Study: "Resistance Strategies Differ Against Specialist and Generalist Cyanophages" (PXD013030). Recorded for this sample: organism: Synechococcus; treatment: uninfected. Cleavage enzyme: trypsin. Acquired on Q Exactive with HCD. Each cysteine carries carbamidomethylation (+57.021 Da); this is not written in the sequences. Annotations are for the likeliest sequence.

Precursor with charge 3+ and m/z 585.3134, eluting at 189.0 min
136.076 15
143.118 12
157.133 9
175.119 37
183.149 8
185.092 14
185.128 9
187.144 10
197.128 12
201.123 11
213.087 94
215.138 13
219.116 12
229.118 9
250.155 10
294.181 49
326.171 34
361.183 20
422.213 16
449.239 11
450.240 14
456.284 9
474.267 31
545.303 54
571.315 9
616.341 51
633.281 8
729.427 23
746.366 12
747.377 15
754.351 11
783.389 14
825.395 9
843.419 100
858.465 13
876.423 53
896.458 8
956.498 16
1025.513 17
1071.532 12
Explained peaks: 175.12 = y1+ +R, 361.18 = y3+ +AD, 474.27 = y4+ +I, 545.30 = y5+ +A, 616.34 = y6+ +A, 729.43 = y7+ +L, 858.47 = y8+ +E, 215.14 = b2+ +IT, 456.28 = b5+ +AAV, 783.39 = b8+ +DPD, 1025.51 = b10+ +LE, 197.13 = b2-H2O+, 187.14 = a2+, 326.17 = int. PDL
Candidate peptides:
1) ITAAVDPDLELAAIADR	99%
Modifications: none
Error: -4.2 ppm
Intensity explained: 38%
Precursor neutral mass: 1752.918 Da